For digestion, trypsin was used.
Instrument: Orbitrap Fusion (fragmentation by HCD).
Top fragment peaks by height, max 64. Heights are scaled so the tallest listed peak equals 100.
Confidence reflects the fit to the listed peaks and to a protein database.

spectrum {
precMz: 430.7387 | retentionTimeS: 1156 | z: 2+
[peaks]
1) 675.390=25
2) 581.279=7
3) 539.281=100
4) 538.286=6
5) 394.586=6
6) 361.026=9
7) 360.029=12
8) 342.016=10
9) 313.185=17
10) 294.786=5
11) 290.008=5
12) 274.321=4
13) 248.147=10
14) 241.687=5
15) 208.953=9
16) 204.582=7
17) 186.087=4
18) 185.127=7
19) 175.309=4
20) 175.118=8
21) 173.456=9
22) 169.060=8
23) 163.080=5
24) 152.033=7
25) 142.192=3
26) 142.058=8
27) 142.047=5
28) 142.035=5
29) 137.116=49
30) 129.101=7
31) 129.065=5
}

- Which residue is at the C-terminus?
  Arginine (R).

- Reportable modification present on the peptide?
  Yes, namely a heavy SILAC label on K3 and a heavy SILAC label on R7.

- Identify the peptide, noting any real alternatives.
  GQK[Label:13C(6)15N(2)]PEQR[Label:13C(6)15N(4)]
How sure: secure

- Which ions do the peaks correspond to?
  185.127  y1
313.185  y2
539.281  y4
675.390  y5
186.087  b2
169.060  b2-NH3